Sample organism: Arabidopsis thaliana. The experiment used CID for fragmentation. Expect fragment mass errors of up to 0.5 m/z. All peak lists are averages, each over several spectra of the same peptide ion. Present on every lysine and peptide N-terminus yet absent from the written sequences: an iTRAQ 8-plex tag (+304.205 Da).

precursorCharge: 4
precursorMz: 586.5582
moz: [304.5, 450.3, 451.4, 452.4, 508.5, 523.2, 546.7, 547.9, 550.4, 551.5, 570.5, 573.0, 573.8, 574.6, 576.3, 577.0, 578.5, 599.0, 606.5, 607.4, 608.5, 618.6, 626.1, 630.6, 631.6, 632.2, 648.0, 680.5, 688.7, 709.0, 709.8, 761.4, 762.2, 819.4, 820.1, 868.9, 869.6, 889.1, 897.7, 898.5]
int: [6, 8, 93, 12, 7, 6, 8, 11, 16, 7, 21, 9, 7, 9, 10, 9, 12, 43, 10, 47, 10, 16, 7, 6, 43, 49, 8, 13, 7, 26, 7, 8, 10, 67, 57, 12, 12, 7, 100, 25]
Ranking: {"LMDVHGDYSAEDVGVK": "firm"}
Molecular formula: C88[13C]14H163N25[15N]2O33S | Calculated monoisotopic mass: 2342.2038 Da | Cleavages seen: 6 of 15
Ions assigned: y3^2+ at 304.5; y1 at 451.4; y1 M+1 at 452.4; y2 at 550.4; y2 M+1 at 551.5; y3 at 607.4; y3 M+1 at 608.5; b8^2+ at 618.6; b11^2+ at 762.2; b12^2+ at 819.4; b13^2+ at 868.9; b14^2+ at 897.7